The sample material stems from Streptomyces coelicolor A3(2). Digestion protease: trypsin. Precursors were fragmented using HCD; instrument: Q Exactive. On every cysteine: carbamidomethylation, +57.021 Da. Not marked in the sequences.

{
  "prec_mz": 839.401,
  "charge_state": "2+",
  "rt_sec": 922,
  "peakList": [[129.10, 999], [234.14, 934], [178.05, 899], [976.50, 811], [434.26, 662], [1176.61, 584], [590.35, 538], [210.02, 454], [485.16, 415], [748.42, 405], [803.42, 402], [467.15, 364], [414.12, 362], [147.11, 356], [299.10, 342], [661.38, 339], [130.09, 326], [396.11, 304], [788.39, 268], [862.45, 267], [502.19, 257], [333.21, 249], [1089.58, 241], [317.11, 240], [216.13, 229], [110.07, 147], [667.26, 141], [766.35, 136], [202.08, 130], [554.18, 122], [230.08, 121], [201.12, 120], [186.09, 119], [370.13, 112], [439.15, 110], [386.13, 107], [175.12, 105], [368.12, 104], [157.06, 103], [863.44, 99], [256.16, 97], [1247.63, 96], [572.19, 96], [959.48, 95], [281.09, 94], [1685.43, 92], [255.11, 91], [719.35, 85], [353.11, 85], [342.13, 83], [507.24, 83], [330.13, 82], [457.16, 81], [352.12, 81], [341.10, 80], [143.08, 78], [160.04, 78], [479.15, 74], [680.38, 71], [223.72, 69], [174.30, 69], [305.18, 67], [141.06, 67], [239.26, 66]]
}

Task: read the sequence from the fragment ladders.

A precursor at m/z 839.401 with charge 2+ means a neutral mass of 1676.787 Da.

The y ladder begins at 19.018 (water plus a proton) and is read from the C-terminus:
y1 147.11: +128.09 = K
y2 234.14: +87.03 = S
y3 333.21: +99.07 = V
y4 434.26: +101.05 = T
y(n) 590.35: +156.09 = a gap that could be R, or G + V
y(n) 661.38: +71.03 = A
y(n) 748.42: +87.04 = S
y(n) 862.45: +114.03 = N
y(n) 976.50: +114.05 = N
y(n) 1089.58: +113.08 = L/I
y(n) 1176.61: +87.03 = S
Step from the final y ion to the whole peptide (MH+): 501.18 = an unread stretch

Stepping through the b ions from the N-terminus, beginning from a proton (1.007):
b(n) 202.08: +201.07 = a gap that could be N + S
b(n) 317.11: +115.03 = D
b(n) 502.19: +185.08 = a gap that could be A + N, or G + Q

Combined: <gap 201.07>D<gap 185.08>SLNNSA<gap 156.09>TVSK. These steps give only the mass of each gap. L = Leu or Ile.

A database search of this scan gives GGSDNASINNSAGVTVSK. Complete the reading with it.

GGS accounts for the 201.07 gap (calc. 201.075).
NA accounts for the 185.08 gap (calc. 185.080).
GV accounts for the 156.09 gap (calc. 156.090).
The peptide's calculated mass is 1676.797 Da.

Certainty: 99%
Marked peaks: 129.10 [y1-H2O], 130.09 [y1-NH3], 147.11 [y1], 186.09 [int(NA)], 201.12 [int(SI)], 202.08 [b3], 216.13 [y2-H2O], 230.08 [int(DN)], 234.14 [y2], 299.10 [b4-H2O], 317.11 [b4], 333.21 [y3], 414.12 [b5-NH3], 434.26 [y4], 485.16 [b6-NH3], 502.19 [b6], 572.19 [b7-NH3], 590.35 [y6], 661.38 [y7], 748.42 [y8], 862.45 [y9], 959.48 [y10-NH3], 976.50 [y10], 1089.58 [y11], 1176.61 [y12]